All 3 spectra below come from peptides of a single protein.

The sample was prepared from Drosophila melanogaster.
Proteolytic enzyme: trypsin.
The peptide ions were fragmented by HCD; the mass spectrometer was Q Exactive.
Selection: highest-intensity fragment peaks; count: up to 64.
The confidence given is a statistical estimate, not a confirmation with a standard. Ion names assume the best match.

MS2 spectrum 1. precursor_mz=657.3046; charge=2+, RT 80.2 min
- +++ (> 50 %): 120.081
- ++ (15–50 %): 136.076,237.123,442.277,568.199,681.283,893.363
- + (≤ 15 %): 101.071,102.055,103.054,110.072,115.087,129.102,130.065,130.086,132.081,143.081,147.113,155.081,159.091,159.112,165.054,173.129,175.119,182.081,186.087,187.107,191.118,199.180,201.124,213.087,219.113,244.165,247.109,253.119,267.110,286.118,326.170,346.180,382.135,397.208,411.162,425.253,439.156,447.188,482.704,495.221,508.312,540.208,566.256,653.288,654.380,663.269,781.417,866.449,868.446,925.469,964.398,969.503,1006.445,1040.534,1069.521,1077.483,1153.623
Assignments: 237.123 = y2 +FA | 439.156 = b4 | 568.199 = b5 +E | 681.283 = b6 +I | 893.363 = b8 +PD | 447.188 = b8(2+) | 1006.445 = b9 +L | 1077.483 = b10 +A | 219.113 = y2-18 | 663.269 = b6-18 | 411.162 = a4 | 540.208 = a5 | 653.288 = a6 | 213.087 = internal PD | 267.110 = internal HE | 326.170 = internal IPD | 382.135 = internal DHE | 397.208 = internal PDLA | 495.221 = internal DHEI | 102.055 = immonium E | 110.072 = immonium H | 120.081 = immonium F
First choice: N[+0.9840]ADHEIPDLAFA (90%)

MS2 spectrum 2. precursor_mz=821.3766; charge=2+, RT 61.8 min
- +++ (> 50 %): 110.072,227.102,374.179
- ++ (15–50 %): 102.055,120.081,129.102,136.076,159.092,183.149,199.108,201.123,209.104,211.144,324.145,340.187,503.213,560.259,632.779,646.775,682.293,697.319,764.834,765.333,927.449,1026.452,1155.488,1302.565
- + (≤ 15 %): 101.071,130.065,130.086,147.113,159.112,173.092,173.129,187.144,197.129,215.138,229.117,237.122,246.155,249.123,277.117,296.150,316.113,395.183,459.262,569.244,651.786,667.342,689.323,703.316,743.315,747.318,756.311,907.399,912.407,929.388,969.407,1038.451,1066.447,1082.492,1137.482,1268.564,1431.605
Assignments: 237.122 = y2 +AF | 374.179 = y3 +H | 560.259 = y4 +W | 697.319 = y5 +H | 912.407 = y7 +SQ | 1026.452 = y8 +N | 1155.488 = y9 +E | 1302.565 = y10 +F | 651.786 = y10(2+) | 1431.605 = y11 +E | 764.834 = y12(2+) +P | 211.144 = b2 +LP | 340.187 = b3 +E | 1082.492 = b9 | 1268.564 = b10 +W | 703.316 = b11(2+) +H | 1137.482 = y9-18 | 569.244 = y9-18(2+) | 756.311 = y12-17(2+) | 183.149 = a2 | 199.108 = internal PE-28 | 209.104 = internal HA | 227.102 = internal PE | 249.123 = internal EF-28 | 277.117 = internal EF | 296.150 = internal HW-28 | 324.145 = internal HW | 395.183 = internal WHA | 503.213 = internal PEFE | 101.071 = immonium Q | 102.055 = immonium E | 110.072 = immonium H | 120.081 = immonium F | 159.092 = immonium W | 765.333 = y12(2+)+i
First choice: LPEFENSQHWHAF (99%)

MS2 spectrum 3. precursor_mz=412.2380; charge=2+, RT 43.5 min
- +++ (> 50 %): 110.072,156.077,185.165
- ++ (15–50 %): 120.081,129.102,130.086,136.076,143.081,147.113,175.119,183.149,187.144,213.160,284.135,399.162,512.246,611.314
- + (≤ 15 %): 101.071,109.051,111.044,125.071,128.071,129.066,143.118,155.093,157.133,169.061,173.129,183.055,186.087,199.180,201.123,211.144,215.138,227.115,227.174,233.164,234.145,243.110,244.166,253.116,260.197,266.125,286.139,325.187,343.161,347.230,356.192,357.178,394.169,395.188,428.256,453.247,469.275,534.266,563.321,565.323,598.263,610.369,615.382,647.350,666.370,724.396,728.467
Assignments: 156.077 = y1 +H | 227.115 = y2 +A | 284.135 = y3 +G | 399.162 = y4 +D | 512.246 = y5 +L | 611.314 = y6 +V | 724.396 = y7 +L | 213.160 = b2 +VL | 266.125 = y3-18 | 185.165 = a2 | 101.071 = internal GA-28 | 129.066 = internal GA | 286.139 = internal LDG | 357.178 = internal LDGA | 110.072 = immonium H
First choice: VLVLDGAH (99%)

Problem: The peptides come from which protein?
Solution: Nuclear RNA export factor 2 (nxf2, Q9VV73).

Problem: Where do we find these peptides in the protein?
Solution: LPEFENSQHWHAF (316-328), VLVLDGAH (486-493), NADHEIPDLAFA (830-841).

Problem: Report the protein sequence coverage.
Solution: The peptides cover 33 of the 841 residues, i.e. 4%.